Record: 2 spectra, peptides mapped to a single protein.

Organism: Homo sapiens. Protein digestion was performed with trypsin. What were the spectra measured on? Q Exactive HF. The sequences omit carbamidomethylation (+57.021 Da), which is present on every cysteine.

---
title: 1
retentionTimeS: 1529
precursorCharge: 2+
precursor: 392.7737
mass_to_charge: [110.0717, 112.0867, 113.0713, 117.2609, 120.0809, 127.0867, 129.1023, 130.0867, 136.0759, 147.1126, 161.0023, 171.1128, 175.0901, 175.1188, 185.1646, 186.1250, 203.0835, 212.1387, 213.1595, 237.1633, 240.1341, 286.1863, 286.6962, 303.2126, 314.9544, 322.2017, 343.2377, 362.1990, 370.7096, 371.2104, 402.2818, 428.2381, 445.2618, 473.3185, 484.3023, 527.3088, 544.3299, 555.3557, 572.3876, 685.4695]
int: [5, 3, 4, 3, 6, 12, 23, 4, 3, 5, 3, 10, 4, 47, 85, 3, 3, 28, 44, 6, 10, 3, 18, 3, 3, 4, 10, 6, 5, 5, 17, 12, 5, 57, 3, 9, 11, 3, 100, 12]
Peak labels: R-NH3 immonium 112.0867 | internal-VA 171.1128 | y1 175.1188 | a2 185.1646 | b2 213.1595 | y4++ 237.1633 | y2-NH3 286.1863 | y5++ 286.6962 | y2 303.2126 | y6++ 343.2377 | y3 402.2818 | y4 473.3185 | y5-NH3 555.3557 | y5 572.3876 | y6 685.4695
First choice: VLVAVKR
Estimated confidence: 0.99

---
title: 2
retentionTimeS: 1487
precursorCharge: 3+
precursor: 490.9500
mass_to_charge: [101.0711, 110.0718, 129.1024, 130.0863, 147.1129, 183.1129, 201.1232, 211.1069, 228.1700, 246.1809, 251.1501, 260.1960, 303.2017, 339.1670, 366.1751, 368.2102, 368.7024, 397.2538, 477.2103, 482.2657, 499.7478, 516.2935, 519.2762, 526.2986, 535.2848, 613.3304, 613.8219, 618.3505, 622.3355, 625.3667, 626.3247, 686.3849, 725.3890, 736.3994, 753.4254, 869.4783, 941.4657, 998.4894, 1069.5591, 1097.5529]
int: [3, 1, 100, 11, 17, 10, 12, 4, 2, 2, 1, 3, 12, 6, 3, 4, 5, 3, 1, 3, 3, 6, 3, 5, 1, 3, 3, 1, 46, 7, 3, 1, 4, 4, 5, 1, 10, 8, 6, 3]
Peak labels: y1-H2O 129.1024 | y1-NH3 130.0863 | y1 147.1129 | b2 228.1700 | y2 246.1809 | y3 303.2017 | y10++ 516.2935 | y5 519.2762 | b12++ 613.3304 | y12-NH3++ 613.8219 | y6 618.3505 | y12++ 622.3355 | internal-PDRTGV 626.3247 | y13++ 686.3849
First choice: VKPDRTGVVTDGVK
Estimated confidence: 0.99
Probably co-isolated: EVQVEHIK [z=2] - y2 260.1960 | y3 397.2538 | y4 526.2986 | y5 625.3667 | y6 753.4254

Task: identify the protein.
Electron transfer flavoprotein subunit beta (ETFB, P38117).

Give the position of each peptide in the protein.
VLVAVKR (6-12), VKPDRTGVVTDGVK (22-35).

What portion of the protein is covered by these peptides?
Coverage = 21/255 residues = 8%.